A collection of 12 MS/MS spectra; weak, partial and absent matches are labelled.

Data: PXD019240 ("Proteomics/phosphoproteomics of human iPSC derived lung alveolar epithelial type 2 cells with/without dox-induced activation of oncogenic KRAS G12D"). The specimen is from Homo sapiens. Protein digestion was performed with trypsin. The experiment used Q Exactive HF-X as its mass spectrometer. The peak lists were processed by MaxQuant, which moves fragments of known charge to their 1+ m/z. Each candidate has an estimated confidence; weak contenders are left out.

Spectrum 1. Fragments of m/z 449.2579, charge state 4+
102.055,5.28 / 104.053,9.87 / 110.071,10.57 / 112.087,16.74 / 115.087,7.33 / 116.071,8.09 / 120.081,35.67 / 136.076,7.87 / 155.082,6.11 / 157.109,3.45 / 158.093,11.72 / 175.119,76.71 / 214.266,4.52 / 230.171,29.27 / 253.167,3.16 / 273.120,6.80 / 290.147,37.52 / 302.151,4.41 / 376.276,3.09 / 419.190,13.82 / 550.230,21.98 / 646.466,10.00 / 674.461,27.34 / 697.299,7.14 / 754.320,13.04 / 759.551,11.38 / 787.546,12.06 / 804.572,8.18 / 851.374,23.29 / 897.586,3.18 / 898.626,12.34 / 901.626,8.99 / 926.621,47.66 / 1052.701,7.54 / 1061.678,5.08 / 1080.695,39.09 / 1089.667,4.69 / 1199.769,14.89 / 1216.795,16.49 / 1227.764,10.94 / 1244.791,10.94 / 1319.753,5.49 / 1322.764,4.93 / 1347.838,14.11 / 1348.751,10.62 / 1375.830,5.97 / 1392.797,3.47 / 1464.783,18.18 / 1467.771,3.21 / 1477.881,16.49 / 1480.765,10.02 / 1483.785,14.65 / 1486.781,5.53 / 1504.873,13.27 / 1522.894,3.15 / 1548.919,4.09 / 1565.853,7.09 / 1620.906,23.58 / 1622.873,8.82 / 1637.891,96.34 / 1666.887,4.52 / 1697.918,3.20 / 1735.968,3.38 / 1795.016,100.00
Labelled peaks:
175.119 → y1 +R
290.147 → y2 +D
419.190 → y3 +E
550.230 → y4 +M
697.299 → y5 +F
754.320 → y6 +G
851.374 → y7 +P
674.461 → b2 +[TMT6plex]-SK[TMT6plex]
787.546 → b3 +L
1244.791 → b7
1375.830 → b8 +M
1504.873 → b9 +E
157.109 → y1-H2O
158.093 → y1-NH3
273.120 → y2-NH3
926.621 → b4-NH3
1080.695 → b6-NH3
1227.764 → b7-NH3
646.466 → a2
759.551 → a3
1216.795 → a7
1347.838 → a8
155.082 → int PG
302.151 → int PGF
102.055 → E immonium
104.053 → M immonium
112.087 → R-NH3 immonium
120.081 → F immonium
230.171 → whole tag
Sequence: [TMT6plex]-SK[TMT6plex]LRPGFMEDR
Reliability: almost certain
Bonds covered: 9 of 10; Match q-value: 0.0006; Protein match: DBIRD complex subunit ZNF326 (ZNF326, Q5BKZ1); Position in protein: 139-149; Residues whose order the peaks leave open: S1-K2

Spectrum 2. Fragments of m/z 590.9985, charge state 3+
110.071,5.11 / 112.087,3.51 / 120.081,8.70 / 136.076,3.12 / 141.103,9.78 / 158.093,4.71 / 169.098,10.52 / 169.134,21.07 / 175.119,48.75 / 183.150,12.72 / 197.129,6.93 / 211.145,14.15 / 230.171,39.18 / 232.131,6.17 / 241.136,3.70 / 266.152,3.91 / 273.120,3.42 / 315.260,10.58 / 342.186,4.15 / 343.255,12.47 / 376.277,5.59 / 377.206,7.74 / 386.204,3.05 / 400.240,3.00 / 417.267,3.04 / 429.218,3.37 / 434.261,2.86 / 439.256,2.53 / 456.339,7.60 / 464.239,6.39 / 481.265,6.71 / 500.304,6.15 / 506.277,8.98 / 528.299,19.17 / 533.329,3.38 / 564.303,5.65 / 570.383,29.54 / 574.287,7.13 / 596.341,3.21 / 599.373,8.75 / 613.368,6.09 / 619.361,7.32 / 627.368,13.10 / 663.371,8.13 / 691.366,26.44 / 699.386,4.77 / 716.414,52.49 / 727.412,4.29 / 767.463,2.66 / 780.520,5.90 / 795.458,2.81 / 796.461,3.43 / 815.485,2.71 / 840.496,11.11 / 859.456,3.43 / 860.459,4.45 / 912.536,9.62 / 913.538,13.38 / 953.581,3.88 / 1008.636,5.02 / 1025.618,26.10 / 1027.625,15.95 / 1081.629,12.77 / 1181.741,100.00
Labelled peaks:
175.119 → y1 +R
506.277 → y4 +MSL
619.361 → y5 +L
716.414 → y6 +P
815.485 → y7 +V
912.536 → y8 +P
377.206 → b1 +[TMT6plex]-M[Oxidation]
464.239 → b2 +S
691.366 → b4 +QV
859.456 → b6 +PA
158.093 → y1-NH3
699.386 → y6-NH3
400.240 → b2-CH4SO
528.299 → b3-CH4SO
574.287 → b3-H2O
627.368 → b4-CH4SO
795.458 → b6-CH4SO
564.303 → a3
663.371 → a4
266.152 → int PAP
342.186 → int PLM
429.218 → int PLMS
112.087 → R-NH3 immonium
230.171 → whole tag
Sequence: [TMT6plex]-M[Oxidation]SQVPAPVPLMSLR
Reliability: almost certain
Bonds covered: 9 of 13; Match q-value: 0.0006; Protein match: Serine/arginine repetitive matrix protein 2 (SRRM2, Q9UQ35); Position in protein: 2208-2221; Residues whose order the peaks leave open: Q3-V4, P5-A6, M11-L13

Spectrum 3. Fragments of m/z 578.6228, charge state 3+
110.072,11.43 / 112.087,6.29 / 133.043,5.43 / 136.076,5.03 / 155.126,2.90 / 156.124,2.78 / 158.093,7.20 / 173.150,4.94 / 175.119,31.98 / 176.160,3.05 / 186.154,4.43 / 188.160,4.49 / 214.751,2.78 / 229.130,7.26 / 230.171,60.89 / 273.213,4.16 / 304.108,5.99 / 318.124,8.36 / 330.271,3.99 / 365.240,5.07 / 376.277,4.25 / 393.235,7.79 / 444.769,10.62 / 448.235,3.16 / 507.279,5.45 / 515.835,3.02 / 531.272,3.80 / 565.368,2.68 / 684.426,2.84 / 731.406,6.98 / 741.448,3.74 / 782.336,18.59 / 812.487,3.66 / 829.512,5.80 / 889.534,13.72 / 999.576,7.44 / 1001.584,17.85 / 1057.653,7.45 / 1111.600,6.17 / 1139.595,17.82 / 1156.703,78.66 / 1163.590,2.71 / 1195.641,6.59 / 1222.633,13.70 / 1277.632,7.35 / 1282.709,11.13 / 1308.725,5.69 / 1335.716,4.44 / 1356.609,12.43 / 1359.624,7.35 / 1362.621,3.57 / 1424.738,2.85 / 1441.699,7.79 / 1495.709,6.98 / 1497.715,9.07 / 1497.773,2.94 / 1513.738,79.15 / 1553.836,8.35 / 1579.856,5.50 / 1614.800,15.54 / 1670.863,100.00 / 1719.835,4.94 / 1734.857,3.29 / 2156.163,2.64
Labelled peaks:
175.119 → y1 +R
448.235 → y3 +IC[Carbamidomethyl]
393.235 → b1 +[TMT6plex]-Y
507.279 → b2 +N
782.336 → b4 +C[Carbamidomethyl]D
1139.595 → b5 +K[TMT6plex]
158.093 → y1-NH3
318.124 → y2-NH3
531.272 → y4-CH4SO
1163.590 → y7-CH4SO
1277.632 → y8-CH4SO
1222.633 → b6-CH4SO
1335.716 → b7-CH4SO
365.240 → a1
1111.600 → a5
112.087 → R-NH3 immonium
133.043 → C(cam) immonium
136.076 → Y immonium
230.171 → whole tag
Sequence: [TMT6plex]-YNC[Carbamidomethyl]DK[TMT6plex]M[Oxidation]IC[Carbamidomethyl]R
Reliability: highly likely
Bonds covered: 6 of 8; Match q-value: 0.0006; Protein match: Ubiquitin-ribosomal protein eL40 fusion protein (UBA52, P62987); Position in protein: 89-97; Residues whose order the peaks leave open: C3-D4, I7-C8

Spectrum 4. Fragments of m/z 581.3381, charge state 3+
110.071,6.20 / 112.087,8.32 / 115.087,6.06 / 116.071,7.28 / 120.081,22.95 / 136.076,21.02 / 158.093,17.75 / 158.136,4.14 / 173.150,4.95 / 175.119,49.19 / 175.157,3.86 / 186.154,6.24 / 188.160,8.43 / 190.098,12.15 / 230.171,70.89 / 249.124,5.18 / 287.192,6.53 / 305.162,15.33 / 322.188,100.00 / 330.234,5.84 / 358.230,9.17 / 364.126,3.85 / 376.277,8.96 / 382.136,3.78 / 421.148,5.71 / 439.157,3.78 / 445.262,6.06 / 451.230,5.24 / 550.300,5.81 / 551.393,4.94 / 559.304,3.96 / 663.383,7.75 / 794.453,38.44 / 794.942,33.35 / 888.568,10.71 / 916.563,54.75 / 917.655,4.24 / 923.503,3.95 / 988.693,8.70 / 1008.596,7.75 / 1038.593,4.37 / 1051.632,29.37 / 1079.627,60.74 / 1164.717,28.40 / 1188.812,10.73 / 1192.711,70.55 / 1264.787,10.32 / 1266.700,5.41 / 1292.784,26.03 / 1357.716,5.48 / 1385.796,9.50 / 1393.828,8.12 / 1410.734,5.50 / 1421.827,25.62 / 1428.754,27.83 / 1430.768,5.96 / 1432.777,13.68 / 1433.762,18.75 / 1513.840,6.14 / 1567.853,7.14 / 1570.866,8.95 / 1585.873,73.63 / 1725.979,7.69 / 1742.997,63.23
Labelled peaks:
175.119 → y1 +R
322.188 → y2 +F
451.230 → y3 +E
550.300 → y4 +V
663.383 → y5 +L
287.192 → b1 +[TMT6plex]-G
358.230 → b2 +A
445.262 → b3 +S
559.304 → b4 +N
916.563 → b5 +K[TMT6plex]
1079.627 → b6 +Y
1192.711 → b7 +L
158.093 → y1-NH3
305.162 → y2-NH3
330.234 → a2
888.568 → a5
1051.632 → a6
1164.717 → a7
112.087 → R-NH3 immonium
120.081 → F immonium
136.076 → Y immonium
230.171 → whole tag
Sequence: [TMT6plex]-GASNK[TMT6plex]YLVEFR
Reliability: almost certain
Bonds covered: 10 of 10; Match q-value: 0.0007; Protein match: Proteasomal ubiquitin receptor ADRM1 (ADRM1, Q16186); Position in protein: 17-27; Residues whose order the peaks leave open: none

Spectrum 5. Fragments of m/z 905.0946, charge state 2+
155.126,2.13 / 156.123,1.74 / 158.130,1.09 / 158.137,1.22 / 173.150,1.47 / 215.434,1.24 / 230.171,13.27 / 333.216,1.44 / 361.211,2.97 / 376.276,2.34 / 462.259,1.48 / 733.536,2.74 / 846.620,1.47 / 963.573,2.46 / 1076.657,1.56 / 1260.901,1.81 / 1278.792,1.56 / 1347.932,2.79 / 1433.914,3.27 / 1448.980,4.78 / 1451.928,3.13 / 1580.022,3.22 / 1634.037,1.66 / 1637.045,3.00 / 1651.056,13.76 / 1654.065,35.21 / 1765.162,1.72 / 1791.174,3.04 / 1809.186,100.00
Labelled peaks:
376.276 → y1 +K[TMT6plex]
733.536 → y2 +K[TMT6plex]
846.620 → y3 +I
1260.901 → y5 +GK[TMT6plex]
1347.932 → y6 +S
1448.980 → y7 +T
361.211 → b1 +[TMT6plex]-M
462.259 → b2 +T
963.573 → b5 +SGK[TMT6plex]
1076.657 → b6 +I
1433.914 → b7 +K[TMT6plex]
333.216 → a1
1809.186 → precursor
230.171 → whole tag
Sequence: [TMT6plex]-MTSGK[TMT6plex]IK[TMT6plex]K[TMT6plex]
Reliability: highly likely
Bonds covered: 6 of 7; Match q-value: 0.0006; Protein match: Protein disulfide-isomerase A3 (PDIA3, P30101); Position in protein: 227-234; Residues whose order the peaks leave open: G4-K5

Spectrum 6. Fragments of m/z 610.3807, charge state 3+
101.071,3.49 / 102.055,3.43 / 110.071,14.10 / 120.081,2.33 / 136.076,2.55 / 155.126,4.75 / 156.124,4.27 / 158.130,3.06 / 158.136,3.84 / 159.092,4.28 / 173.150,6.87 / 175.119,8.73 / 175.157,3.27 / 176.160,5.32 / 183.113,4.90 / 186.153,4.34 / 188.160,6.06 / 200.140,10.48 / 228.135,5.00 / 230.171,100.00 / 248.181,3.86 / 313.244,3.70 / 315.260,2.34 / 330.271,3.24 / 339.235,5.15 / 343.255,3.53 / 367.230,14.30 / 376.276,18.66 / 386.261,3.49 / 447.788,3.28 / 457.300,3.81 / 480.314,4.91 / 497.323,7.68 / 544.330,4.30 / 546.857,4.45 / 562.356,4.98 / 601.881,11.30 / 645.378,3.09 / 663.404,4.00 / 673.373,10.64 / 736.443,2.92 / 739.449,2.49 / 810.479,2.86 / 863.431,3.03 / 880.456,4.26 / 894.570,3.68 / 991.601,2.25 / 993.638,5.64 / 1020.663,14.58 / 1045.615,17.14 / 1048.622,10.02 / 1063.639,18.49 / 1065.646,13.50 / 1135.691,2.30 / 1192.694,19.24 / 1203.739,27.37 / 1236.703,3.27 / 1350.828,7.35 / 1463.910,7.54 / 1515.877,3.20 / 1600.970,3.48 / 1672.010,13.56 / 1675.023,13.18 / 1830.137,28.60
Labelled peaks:
376.276 → y1 +K[TMT6plex]
562.356 → y2 +W
663.404 → y3 +T
1020.663 → y4 +K[TMT6plex]
1135.691 → y5 +D
367.230 → b1 +[TMT6plex]-H
480.314 → b2 +I
339.235 → a1
110.071 → H immonium
159.092 → W immonium
230.171 → whole tag
Sequence: [TMT6plex]-HITLDK[TMT6plex]TWK[TMT6plex]
Reliability: almost certain
Bonds covered: 7 of 8; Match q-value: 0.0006; Protein match: N-acetylneuraminate-9-phosphate synthase (NANS, Q9NR45); Position in protein: 238-246; Residues whose order the peaks leave open: T3-L4

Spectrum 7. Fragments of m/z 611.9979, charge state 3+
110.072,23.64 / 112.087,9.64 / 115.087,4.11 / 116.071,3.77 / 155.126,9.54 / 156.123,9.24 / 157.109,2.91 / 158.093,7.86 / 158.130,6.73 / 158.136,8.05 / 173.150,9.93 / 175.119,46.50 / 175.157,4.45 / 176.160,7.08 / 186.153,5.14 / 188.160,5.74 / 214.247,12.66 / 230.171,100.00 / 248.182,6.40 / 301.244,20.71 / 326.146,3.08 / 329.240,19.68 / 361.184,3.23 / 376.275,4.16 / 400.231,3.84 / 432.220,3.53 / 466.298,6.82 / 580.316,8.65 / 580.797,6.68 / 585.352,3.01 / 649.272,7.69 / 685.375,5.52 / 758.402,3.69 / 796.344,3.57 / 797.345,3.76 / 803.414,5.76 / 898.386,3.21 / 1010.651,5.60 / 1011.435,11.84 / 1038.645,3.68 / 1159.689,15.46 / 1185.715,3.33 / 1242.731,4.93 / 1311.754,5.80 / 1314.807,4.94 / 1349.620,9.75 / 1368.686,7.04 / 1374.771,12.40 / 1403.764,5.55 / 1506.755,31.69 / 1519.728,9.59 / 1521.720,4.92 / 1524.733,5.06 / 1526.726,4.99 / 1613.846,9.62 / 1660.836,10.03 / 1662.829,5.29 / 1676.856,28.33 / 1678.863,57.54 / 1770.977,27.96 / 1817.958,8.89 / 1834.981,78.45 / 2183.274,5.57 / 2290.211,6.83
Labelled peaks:
175.119 → y1 +R
361.184 → y3 +GE
432.220 → y4 +A
649.272 → y6 +GC[Carbamidomethyl]
796.344 → y7 +F
1011.435 → y9 +NT
1368.686 → y10 +K[TMT6plex]
329.240 → b1 +[TMT6plex]-V
466.298 → b2 +H
1038.645 → b5 +K[TMT6plex]NT
1185.715 → b6 +F
1242.731 → b7 +G
157.109 → y1-H2O
158.093 → y1-NH3
301.244 → a1
1010.651 → a5
110.072 → H immonium
112.087 → R-NH3 immonium
230.171 → whole tag
Sequence: [TMT6plex]-VHK[TMT6plex]NTFGC[Carbamidomethyl]AGER
Reliability: almost certain
Bonds covered: 9 of 11; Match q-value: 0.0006; Protein match: Protein FAM13A (FAM13A, O94988); Position in protein: 452-463; Residues whose order the peaks leave open: N4-T5, G10-E11

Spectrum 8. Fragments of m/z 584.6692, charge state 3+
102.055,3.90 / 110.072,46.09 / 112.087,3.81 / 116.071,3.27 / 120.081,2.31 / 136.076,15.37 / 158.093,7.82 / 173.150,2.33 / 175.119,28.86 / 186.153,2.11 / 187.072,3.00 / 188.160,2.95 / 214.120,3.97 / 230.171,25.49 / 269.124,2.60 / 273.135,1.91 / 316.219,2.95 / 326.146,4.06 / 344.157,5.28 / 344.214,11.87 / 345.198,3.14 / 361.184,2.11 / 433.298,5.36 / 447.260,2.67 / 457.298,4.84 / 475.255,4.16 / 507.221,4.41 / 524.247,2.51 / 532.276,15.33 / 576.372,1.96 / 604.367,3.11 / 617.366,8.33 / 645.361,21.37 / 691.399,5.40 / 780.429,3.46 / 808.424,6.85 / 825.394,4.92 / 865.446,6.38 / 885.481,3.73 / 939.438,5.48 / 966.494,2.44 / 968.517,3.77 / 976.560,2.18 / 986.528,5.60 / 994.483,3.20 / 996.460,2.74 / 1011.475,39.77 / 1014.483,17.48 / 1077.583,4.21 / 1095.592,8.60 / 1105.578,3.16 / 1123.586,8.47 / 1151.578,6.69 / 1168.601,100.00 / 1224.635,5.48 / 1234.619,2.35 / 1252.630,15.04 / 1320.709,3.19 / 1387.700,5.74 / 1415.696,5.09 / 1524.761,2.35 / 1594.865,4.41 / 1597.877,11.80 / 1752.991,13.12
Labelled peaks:
433.298 → y2 +GK[TMT6plex]
345.198 → b1 +[TMT6plex]-D
230.171 → whole tag
Sequence: [TMT6plex]-DMNGK[TMT6plex]SLDGK[TMT6plex]
Reliability: about even

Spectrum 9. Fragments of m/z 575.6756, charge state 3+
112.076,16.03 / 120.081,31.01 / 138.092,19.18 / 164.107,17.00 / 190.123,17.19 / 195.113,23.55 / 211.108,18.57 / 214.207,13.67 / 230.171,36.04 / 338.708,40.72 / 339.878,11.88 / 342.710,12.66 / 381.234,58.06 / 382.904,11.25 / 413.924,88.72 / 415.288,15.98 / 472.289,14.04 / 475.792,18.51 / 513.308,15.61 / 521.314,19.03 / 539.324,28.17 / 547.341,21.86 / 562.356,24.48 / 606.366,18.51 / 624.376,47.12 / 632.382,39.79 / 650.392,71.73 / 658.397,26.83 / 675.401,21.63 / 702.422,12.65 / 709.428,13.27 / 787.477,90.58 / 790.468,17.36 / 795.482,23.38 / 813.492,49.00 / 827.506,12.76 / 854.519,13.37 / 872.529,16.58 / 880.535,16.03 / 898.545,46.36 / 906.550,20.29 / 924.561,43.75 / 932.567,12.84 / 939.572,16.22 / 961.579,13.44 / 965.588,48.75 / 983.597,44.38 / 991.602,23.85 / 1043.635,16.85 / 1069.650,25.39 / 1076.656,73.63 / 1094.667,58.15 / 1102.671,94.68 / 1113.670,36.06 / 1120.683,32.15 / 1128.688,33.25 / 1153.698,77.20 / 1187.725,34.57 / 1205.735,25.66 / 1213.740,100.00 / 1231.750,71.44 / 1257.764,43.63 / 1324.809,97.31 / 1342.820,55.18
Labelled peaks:
547.341 → y4
675.401 → y6 +GA
790.468 → b5
415.288 → y2-H2O
211.108 → b2-H2O
120.081 → F immonium
230.171 → whole tag
Sequence: [Acetyl]-SVFGK[TMT6plex]LFGAGGGK[TMT6plex]
Reliability: highly likely
Bonds covered: 3 of 12; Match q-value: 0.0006; Protein match: Charged multivesicular body protein 4b (CHMP4B, Q9H444); Position in protein: 2-14; Residues whose order the peaks leave open: S1-K5, L6-F7, G8-A9, G10-K13

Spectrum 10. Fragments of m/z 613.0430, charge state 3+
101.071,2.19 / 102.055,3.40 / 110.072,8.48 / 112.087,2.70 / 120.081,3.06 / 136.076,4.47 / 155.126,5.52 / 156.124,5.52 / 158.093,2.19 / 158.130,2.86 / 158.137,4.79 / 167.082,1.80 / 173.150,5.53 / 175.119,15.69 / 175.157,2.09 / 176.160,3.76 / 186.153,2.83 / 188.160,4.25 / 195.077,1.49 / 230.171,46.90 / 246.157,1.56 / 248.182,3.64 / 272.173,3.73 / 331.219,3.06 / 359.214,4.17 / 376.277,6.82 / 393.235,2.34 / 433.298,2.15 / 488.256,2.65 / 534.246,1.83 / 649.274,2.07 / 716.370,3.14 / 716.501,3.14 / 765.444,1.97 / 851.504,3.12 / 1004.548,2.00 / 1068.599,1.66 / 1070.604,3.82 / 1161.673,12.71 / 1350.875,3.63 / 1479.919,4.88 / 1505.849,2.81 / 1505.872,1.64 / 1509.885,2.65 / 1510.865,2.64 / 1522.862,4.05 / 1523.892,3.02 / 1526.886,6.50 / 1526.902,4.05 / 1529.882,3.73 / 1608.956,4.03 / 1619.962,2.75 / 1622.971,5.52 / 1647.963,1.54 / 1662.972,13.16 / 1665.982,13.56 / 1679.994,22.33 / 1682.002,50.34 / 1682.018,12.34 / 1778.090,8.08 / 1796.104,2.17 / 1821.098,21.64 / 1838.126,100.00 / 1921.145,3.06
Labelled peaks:
175.119 → y1 +R
246.157 → y2 +A
716.501 → y4 +LK[TMT6plex]
359.214 → b1 +[TMT6plex]-E
488.256 → b2 +E
158.093 → y1-NH3
331.219 → a1
102.055 → E immonium
112.087 → R-NH3 immonium
120.081 → F immonium
230.171 → whole tag
Sequence: [TMT6plex]-EEFK[TMT6plex]ELK[TMT6plex]AR
Reliability: highly likely
Bonds covered: 5 of 8; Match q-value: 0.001; Protein match: Prelamin-A/C (LMNA, P02545); Position in protein: 111-119; Residues whose order the peaks leave open: F3-E5, L6-K7

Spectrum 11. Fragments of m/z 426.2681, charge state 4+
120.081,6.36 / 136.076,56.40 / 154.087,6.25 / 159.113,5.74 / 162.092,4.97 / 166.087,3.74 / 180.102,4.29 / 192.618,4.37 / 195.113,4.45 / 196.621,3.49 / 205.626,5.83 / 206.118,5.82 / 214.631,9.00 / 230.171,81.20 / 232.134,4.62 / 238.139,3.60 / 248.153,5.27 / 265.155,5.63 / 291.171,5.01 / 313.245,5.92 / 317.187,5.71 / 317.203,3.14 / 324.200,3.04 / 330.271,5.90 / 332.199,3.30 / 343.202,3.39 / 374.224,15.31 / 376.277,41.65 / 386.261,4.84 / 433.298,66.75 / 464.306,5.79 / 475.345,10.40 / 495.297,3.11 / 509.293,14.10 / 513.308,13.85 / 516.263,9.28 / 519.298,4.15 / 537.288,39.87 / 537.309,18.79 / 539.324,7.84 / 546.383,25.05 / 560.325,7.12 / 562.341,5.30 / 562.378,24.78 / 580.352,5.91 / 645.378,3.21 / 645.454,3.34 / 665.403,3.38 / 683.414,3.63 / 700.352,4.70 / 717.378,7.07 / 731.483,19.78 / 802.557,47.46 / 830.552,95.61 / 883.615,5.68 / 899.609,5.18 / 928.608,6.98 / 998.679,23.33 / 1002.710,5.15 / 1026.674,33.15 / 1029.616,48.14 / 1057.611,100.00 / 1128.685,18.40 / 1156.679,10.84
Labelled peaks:
376.277 → y1 +K[TMT6plex]
433.298 → y2 +G
546.383 → y3 +L
645.454 → y4 +V
1002.710 → y5 +K[TMT6plex]
317.203 → b1 +[TMT6plex]-S
374.224 → b2 +G
537.288 → b3 +Y
700.352 → b4 +Y
1057.611 → b5 +K[TMT6plex]
1156.679 → b6 +V
509.293 → a3
1029.616 → a5
1128.685 → a6
136.076 → Y immonium
230.171 → whole tag
Sequence: [TMT6plex]-SGYYK[TMT6plex]VLGK[TMT6plex]
Reliability: almost certain
Bonds covered: 8 of 8; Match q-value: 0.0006; Protein match: Large ribosomal subunit protein uL15 (RPL27A, P46776); Position in protein: 106-114; Residues whose order the peaks leave open: none

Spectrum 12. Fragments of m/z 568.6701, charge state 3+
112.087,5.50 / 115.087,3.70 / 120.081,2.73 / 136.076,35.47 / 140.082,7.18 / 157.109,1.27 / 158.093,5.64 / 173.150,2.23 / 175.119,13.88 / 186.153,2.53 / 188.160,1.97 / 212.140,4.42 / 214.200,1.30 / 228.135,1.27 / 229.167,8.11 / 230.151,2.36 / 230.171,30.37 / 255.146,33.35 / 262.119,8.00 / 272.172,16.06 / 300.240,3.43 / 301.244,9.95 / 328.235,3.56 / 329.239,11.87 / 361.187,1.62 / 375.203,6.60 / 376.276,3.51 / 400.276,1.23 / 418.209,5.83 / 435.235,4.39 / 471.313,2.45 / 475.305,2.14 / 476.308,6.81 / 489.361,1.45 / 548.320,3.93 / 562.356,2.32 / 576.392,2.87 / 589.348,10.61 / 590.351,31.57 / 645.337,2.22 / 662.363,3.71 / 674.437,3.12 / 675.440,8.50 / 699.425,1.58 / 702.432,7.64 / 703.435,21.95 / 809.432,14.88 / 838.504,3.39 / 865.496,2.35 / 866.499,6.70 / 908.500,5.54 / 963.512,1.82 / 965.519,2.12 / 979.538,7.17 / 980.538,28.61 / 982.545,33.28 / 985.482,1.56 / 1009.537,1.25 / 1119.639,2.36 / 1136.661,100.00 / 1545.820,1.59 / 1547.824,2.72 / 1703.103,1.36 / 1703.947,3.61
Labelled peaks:
376.276 → y1 +K[TMT6plex]
489.361 → y2 +L
576.392 → y3 +S
400.276 → b2 +[TMT6plex]-AV
471.313 → b3 +A
699.425 → b5 +LD
230.171 → whole tag
Sequence: [TMT6plex]-AVALDSDNISLK[TMT6plex]
Reliability: highly likely
Bonds covered: 6 of 11; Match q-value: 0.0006; Protein match: Neuron navigator 1 (NAV1, Q8NEY1); Position in protein: 745-756; Residues whose order the peaks leave open: A1-V2, L4-D5, S6-I9